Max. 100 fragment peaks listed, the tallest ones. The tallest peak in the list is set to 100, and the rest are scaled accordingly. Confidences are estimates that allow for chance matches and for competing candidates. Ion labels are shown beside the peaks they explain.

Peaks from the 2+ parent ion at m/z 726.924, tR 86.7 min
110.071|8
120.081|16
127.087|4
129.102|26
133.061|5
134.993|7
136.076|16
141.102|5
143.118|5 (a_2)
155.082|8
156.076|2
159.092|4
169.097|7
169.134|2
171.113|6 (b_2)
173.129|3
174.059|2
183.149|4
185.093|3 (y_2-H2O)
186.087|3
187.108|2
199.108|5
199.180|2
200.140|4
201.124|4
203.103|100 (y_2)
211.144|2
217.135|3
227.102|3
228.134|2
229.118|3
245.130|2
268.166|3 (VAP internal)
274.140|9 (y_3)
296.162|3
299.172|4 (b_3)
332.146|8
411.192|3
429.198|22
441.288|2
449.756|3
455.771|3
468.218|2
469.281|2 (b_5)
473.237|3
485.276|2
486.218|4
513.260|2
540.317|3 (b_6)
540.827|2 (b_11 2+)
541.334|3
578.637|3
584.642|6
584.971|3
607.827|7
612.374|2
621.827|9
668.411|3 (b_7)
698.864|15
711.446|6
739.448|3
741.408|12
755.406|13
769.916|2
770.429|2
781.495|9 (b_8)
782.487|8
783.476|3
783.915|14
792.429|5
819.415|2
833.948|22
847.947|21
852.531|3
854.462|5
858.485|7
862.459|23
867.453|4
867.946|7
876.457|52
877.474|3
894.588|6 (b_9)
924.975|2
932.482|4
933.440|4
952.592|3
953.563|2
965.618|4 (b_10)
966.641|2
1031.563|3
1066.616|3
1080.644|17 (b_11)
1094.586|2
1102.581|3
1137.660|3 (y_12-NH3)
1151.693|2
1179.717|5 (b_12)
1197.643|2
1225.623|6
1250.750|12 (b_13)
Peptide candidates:
1) GIQGLAKLIADVAPS [99%]
Modified residues: none
Chemical formula: C65H113N17O20
Matched intensity: 28%
Bond coverage: 11 of 14
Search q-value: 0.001
Source protein: Flap endonuclease 1 (FEN1, P39748)
Position in protein: 2-16
Species: Homo sapiens
Precursor neutral mass: 1451.833 Da

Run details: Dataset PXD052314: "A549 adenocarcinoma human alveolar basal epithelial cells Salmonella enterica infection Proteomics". The study covers Escherichia coli and Homo sapiens. The study asks whether proteasome-derived peptides act as antimicrobial defense peptides and how proteasome composition changes during bacterial infection. A549 lung epithelial cells were infected with Salmonella enterica for 1 or 4 hours in triplicate and analysed by whole-cell shotgun proteomics, peptidomics of proteasome-derived peptides (MAPP) and proteasome pull-down proteomics. Sample conditions: strain: A549; material: cells. No digest: the peptides were measured without adding a protease. Instrument: Orbitrap Exploris 480, HCD.